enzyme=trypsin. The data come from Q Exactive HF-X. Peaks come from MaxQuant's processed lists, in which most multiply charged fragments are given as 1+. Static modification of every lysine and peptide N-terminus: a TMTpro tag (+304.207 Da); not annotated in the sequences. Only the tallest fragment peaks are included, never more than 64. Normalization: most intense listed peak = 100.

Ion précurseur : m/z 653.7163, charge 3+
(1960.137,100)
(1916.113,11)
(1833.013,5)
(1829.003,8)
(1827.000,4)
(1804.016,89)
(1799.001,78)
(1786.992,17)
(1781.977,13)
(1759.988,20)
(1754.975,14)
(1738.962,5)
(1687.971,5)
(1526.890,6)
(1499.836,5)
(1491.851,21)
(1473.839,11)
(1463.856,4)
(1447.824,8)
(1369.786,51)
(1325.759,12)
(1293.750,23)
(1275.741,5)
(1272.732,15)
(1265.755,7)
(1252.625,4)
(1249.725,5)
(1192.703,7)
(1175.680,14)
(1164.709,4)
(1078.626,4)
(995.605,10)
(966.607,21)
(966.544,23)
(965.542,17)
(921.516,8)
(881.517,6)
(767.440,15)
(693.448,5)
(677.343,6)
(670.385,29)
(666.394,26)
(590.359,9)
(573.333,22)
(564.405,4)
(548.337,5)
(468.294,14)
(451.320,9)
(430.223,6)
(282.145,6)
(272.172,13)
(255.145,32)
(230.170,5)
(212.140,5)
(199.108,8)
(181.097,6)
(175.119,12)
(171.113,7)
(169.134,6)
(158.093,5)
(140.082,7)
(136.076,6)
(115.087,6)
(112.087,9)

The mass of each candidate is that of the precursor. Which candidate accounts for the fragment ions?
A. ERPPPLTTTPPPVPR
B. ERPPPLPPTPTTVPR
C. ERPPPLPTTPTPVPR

Best fit: C
How many b and y ions match? 13 for A, 12 for B and 16 for C.

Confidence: 99%
Labelled peaks: 112.087 imm R-NH3; 158.093 y1-NH3; 175.119 y1; 255.145 y2-NH3; 272.172 y2; 468.294 y4; 573.333 b2-NH3; 590.359 b2; 666.394 y6; 670.385 b3-NH3; 767.440 y7; 881.517 b5; 965.542 y9; 1078.626 y10; 1164.709 a8; 1175.680 y11; 1192.703 b8; 1265.755 a9; 1272.732 y12; 1275.741 b9-H2O; 1293.750 b9; 1369.786 y13; 1463.856 a11; 1473.839 b11-H2O; 1491.851 b11; 1687.971 b13